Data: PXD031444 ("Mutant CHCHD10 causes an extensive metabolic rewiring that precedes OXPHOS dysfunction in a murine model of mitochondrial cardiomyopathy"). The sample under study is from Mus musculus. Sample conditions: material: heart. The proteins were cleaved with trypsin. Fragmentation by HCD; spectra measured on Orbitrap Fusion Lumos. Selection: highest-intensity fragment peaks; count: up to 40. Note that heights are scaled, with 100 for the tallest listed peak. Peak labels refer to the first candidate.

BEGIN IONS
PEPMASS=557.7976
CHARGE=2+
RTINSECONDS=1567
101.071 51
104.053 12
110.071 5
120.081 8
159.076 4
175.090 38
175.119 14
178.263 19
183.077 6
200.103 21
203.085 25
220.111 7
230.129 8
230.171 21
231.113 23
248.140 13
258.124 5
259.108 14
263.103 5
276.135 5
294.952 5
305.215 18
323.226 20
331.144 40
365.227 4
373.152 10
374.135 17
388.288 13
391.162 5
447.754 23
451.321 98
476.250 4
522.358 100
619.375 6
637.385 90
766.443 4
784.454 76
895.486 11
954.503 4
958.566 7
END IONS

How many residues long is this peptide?
7 residues.

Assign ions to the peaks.
451.321 is y1 +K[TMTpro], 522.358 is y2 +A, 637.385 is y3 +D, 784.454 is y4 +F, 203.085 is b2 +MA, 331.144 is b3 +Q, 619.375 is y3-H2O, 766.443 is y4-H2O, 895.486 is y5-NH3, 447.754 is y5-H2O++, 175.090 is a2, 200.103 is internal-AQ, 248.140 is internal-QF-CO, 263.103 is internal-FD, 276.135 is internal-QF, 391.162 is internal-QFD, 101.071 is imm Q, 104.053 is imm M, 120.081 is imm F, 305.215 is intact tag

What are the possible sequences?
MAQFDAK[TMTpro]
How sure: 98%
Alternatives: none

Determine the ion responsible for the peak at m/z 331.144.
At m/z 331.144: b3, corresponding to the first 3 residues (MAQ), charge 1+.

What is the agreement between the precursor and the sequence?
By calculation the m/z is 557.7979, which means an error of -0.6 ppm.

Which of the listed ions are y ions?
y1, y2, y3 and y4.

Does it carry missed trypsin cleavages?
No, none.